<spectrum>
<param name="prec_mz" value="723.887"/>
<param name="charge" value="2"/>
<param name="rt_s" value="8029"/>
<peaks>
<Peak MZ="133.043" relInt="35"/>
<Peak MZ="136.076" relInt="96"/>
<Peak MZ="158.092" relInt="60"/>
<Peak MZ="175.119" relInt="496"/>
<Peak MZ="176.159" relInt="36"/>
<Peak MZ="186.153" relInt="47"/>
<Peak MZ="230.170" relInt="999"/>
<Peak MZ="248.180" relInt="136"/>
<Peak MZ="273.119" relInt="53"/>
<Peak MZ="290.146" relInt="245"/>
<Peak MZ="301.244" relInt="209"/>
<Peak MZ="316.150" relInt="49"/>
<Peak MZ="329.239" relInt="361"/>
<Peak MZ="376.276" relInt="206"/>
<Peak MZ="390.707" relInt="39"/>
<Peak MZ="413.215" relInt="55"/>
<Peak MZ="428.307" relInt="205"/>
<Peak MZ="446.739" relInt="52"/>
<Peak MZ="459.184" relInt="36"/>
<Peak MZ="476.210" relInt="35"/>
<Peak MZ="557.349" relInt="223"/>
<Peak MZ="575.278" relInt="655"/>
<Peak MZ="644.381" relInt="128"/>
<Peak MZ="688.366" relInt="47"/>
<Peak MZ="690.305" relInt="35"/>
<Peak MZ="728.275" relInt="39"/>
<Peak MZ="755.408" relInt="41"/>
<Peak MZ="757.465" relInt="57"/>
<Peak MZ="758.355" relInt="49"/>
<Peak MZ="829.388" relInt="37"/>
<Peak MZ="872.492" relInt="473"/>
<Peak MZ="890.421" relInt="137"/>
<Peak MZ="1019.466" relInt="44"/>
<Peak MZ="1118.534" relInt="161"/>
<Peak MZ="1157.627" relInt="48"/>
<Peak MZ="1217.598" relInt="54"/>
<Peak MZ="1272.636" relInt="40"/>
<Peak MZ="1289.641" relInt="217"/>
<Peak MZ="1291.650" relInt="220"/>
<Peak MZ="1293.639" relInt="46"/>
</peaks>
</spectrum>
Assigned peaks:
175.119 → y(1)+ +R
290.146 → y(2)+ +D
476.210 → y(4)+ +GQ[Deamidated]
575.278 → y(5)+ +V
690.305 → y(6)+ +D
890.421 → y(8)+ +SL
1019.466 → y(9)+ +E
1118.534 → y(10)+ +V
329.239 → b(1)+ +[TMT6plex]-V
428.307 → b(2)+ +V
557.349 → b(3)+ +E
644.381 → b(4)+ +S
757.465 → b(5)+ +L
872.492 → b(6)+ +D
1157.627 → b(9)+ +VGQ[Deamidated]
158.092 → y(1)-NH3+
273.119 → y(2)-NH3+
459.184 → y(4)-NH3+
301.244 → a(1)+
316.150 → int. VES
230.170 → intact tag
Top candidate: [TMT6plex]-VVESLDVGQ[Deamidated]DR
Chance of being right: 0.98
PTMs: a TMT 6/10/11-plex tag on the N-terminus and deamidation on Q9 | Calculated monoisotopic mass: 1445.7565 Da | Matched intensity: 76% | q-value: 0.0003 | Protein match: Collagen alpha-3(VI) chain (COL6A3, P12111) | Species: Homo sapiens | Neutral mass: 1445.759 Da

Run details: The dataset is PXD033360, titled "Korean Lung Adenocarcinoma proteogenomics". The biological material was derived from Homo sapiens. Recorded for this sample: material: lung tissue; clinical group: never-smoker lung adenocarcinoma without EGFR or ALK alteration; extract: tryptic peptides, high-pH reversed-phase fraction, global proteome; fraction: 16. Cleavage enzyme: trypsin. Note that the data were acquired on Q Exactive with HCD fragmentation.